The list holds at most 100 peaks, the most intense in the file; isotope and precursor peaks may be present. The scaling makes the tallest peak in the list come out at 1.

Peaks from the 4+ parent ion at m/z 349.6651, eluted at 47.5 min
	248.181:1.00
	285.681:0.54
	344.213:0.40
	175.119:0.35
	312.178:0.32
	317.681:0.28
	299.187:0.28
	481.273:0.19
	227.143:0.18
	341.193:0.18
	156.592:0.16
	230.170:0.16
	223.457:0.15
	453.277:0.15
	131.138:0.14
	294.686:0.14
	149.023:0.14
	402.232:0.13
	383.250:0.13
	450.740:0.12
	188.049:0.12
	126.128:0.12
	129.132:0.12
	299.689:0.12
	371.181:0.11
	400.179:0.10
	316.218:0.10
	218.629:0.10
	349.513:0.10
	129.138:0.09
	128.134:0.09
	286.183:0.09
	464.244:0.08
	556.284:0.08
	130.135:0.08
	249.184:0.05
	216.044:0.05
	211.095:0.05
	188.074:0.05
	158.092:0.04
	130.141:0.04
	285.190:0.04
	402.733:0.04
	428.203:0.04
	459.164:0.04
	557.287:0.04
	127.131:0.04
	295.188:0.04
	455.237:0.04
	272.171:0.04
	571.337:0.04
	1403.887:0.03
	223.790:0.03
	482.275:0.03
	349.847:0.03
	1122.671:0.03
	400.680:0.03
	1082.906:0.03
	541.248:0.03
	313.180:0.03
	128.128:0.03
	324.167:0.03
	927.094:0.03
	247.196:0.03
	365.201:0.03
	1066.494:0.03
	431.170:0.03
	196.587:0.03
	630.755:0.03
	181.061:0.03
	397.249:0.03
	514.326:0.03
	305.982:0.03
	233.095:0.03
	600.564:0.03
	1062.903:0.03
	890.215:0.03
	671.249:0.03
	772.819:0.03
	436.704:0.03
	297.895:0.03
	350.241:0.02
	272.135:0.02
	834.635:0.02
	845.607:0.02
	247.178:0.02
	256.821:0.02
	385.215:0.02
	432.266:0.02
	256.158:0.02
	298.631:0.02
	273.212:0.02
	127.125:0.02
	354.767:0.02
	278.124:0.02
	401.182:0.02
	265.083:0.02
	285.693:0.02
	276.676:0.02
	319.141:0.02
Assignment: (+229.16)-NHMENGGDHR
Confidence: 98%
Also possible: n/a
PTMs: a TMT 6/10/11-plex tag on the N-terminus
Bonds covered: 6 of 9
From protein: Tripartite motif-containing protein 29 (TRIM29, Q14134)
Residues: 440-449
Precursor neutral mass: 1394.631 Da
Residues whose order the peaks leave open: M3-E4, G6-D8
Fragment annotation: {"175.119": "y1", "312.178": "y2", "156.592": "y2^2+", "541.248": "y5", "344.213": "b1", "481.273": "b2", "371.181": "b4^2+", "428.203": "b5^2+", "158.092": "y1-17", "319.141": "y6-18^2+", "464.244": "b2-17", "316.218": "a1", "453.277": "a2", "230.170": "whole tag", "126.128": "reporter", "127.125": "reporter", "127.131": "reporter", "128.128": "reporter", "128.134": "reporter", "129.132": "reporter", "129.138": "reporter", "130.135": "reporter", "130.141": "reporter", "131.138": "reporter", "313.180": "y2 13C", "482.275": "b2 13C"}

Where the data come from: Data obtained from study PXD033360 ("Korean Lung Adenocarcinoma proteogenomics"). The sample material stems from Homo sapiens. Sample conditions: material: lung tissue; clinical group: never-smoker lung adenocarcinoma without EGFR or ALK alteration; extract: tryptic peptides, high-pH reversed-phase fraction, global proteome; fraction: 7. Protease for the digest: trypsin. MS/MS on Q Exactive, fragmentation by HCD.